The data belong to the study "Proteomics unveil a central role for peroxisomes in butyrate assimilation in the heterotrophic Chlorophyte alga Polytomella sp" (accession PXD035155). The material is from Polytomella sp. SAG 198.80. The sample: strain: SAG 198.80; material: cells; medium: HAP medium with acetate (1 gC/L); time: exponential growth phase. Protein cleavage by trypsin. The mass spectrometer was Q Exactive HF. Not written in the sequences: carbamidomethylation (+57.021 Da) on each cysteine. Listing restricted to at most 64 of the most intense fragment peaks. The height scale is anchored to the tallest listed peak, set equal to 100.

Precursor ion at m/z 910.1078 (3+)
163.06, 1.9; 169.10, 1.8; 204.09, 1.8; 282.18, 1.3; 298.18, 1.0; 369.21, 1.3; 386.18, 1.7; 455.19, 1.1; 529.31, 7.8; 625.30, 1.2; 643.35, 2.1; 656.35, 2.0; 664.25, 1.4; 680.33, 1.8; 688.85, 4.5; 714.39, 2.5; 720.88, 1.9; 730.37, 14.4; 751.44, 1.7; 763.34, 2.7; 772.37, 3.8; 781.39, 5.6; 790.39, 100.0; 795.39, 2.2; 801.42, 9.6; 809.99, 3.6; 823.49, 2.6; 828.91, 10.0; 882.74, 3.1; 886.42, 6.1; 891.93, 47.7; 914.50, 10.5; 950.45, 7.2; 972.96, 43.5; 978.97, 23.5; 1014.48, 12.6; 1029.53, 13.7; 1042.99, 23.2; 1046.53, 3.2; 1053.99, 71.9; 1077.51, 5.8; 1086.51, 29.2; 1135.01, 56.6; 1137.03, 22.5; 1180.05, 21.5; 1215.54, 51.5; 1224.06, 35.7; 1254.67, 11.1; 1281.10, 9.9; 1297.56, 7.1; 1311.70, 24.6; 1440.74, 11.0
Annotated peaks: y5+ 529.31; y6+ 643.35; y7+ 714.39; y8+ 801.42; y9+ 914.50; y10+ 1029.53; y12+ 1254.67; y13+ 1311.70; y13++ 656.35; y14+ 1440.74; y14++ 720.88; y16++ 828.91; y19++ 950.45; y20++ 978.97; y21++ 1014.48; y22++ 1042.99; y23++ 1086.51; y24++ 1137.03; y26++ 1224.06; b2+ 169.10; b3+ 282.18; b4+ 369.21; b9+ 772.37; b11+ 886.42; y23-H2O++ 1077.51; y26-NH3++ 1215.54; int(PLS) 298.18
First choice: APLSSTSGAGGADSEEGPKDLSANPAVSR, 0.99
Modifications: none | Molecular formula: C111H182N34O46 | Share of listed intensity explained: 45% | Cleavages seen: 20 of 28 | Source protein: Small ribosomal subunit protein uS10 domain-containing protein (PPAR00522_LOCUS13514, A0A7S0V288) | Position in protein: 410-438 | Measured neutral mass: 2727.302 Da | Order not fixed by the main ion series: A1-P2, A12-D13, S14-E15, P18-K19, P25-R29